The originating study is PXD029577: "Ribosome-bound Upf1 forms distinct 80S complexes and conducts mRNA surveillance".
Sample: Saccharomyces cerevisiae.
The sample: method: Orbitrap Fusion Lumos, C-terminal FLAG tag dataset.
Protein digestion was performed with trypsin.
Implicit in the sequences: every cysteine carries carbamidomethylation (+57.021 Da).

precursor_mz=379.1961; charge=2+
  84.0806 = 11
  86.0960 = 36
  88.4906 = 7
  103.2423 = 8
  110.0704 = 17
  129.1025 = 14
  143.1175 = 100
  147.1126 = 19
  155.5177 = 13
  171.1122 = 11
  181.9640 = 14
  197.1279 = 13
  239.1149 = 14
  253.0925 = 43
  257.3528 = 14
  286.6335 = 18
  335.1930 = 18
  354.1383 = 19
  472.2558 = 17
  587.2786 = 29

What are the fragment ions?
imm K-NH3	84.0806
imm L/I	86.0960
imm H	110.0704
y1-H2O+	129.1025
a2+	143.1175
y1+	147.1126
b2+	171.1122
internal-HT	239.1149
internal-DH	253.0925
y3+	335.1930
internal-DHT	354.1383
y4+	472.2558
y5+	587.2786

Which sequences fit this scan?
GIDHTSK
Confidence in the match: 99%